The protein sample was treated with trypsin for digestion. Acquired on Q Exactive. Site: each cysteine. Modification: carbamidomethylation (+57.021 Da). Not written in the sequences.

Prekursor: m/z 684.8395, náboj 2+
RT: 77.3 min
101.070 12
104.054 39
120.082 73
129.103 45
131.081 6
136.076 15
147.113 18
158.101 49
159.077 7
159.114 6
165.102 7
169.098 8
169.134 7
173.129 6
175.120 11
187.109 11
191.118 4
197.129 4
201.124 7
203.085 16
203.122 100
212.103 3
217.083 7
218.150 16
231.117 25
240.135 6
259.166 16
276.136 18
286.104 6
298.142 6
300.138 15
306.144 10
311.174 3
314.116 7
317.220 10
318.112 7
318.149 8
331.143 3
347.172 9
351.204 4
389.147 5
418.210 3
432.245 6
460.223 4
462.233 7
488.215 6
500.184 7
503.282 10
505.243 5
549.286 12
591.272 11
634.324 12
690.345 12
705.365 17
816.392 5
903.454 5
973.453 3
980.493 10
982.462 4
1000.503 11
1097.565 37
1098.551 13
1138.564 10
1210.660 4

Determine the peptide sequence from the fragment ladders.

Neutral precursor mass: 1367.664 Da, from m/z 684.8395 at charge 2+.

y ladder as read from the C-terminus, with water plus a proton (19.018) as the base:
y1 147.113: +128.095 = K
y2 218.150: +71.037 = A
y3 317.220: +99.070 = V
y4 432.245: +115.025 = D
y5 503.282: +71.037 = A
y6 634.324: +131.042 = M
y7 705.365: +71.041 = A
y9 980.493: +275.128 = possibly F + Q, or K + M(+15.99) (order not shown)
y11 1138.564: +158.071 = possibly A + S, or G + T (order not shown)
Remainder from the last y ion to MH+: 230.11 = possibly E + T, or M + V (order not shown)

The b series is read from the N-terminus and starts from a proton (1.007):
b2 231.117: +230.110 = possibly E + T, or M + V (order not shown)
b3 318.149: +87.032 = S

From b 318.149, y 980.493 and the neutral mass: 71.04 = A

Reading, N- to C-terminus: <gap 230.110>SA<gap 275.128>AMADVAK (unresolved stretches are given as masses).

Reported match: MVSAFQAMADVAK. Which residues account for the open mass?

230.110: MV, 230.109 by calculation
275.128: FQ, 275.127 by calculation
Total: 1367.658 Da calculated, 1367.664 Da from the precursor.

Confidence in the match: 0.99
Interpreted peaks: y(1)+ (147.11); y(2)+ (218.15); y(3)+ (317.22); y(4)+ (432.25); y(5)+ (503.28); y(6)+ (634.32); y(7)+ (705.37); y(9)+ (980.49); y(11)+ (1138.56); b(2)+ (231.12); b(3)+ (318.15); y(1)-H2O+ (129.10); y(2)-NH3+ (201.12); y(8)-NH3+ (816.39); b(3)-H2O+ (300.14); a(2)+ (203.12); int SA-CO (131.08); int SA (159.08); int AM (203.09); int FQ (276.14); int SAF (306.14); int MAD (318.11); int QAM (331.14); int AFQ (347.17); int AMAD (389.15); int AFQA (418.21); immonium Q (101.07); immonium M (104.05); immonium F (120.08)
Looks chimeric with: VSESLSLKLPPNVVEESAR, charge 3, m/z 685.38; its peaks: y(1)+ (175.12); b(2)+ (187.11); y(4)+ (462.23); y(5)+ (591.27); y(6)+ (690.35); y(8)+ (903.45); y(9)+ (1000.50); y(10)+ (1097.57)